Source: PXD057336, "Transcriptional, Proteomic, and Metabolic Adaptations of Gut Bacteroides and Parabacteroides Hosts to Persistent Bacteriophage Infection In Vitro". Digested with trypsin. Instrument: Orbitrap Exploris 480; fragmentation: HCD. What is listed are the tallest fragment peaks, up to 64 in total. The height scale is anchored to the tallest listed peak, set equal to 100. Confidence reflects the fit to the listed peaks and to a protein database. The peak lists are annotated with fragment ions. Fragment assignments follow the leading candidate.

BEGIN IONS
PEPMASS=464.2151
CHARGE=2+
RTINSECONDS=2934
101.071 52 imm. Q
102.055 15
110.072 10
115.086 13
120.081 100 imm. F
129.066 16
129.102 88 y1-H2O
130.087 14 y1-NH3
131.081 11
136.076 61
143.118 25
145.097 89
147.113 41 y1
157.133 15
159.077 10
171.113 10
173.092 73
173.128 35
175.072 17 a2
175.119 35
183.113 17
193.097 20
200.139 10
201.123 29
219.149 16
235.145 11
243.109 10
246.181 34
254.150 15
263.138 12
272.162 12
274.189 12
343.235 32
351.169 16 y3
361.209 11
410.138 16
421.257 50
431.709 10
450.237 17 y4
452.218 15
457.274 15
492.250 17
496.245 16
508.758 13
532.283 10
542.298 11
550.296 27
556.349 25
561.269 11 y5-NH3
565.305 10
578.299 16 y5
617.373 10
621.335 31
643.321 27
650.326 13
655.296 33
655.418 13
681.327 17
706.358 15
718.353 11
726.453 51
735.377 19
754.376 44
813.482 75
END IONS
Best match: DSFQVM[Oxidation]GK (0.90)
Modified residues: oxidation on M6 | Backbone bonds with an ion: 4 of 7 | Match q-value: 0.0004 | Neutral mass: 926.416 Da | Stretches of unproven order: D1-F3, M6-G7
Apparently also in the isolation window: ISAVVNPVK/2 at m/z 463.79, with b2 201.123, y2 246.181, b3 272.162, y3 343.235, y4 457.274, y5 556.349, y6 655.418, y7 726.453, y8 813.482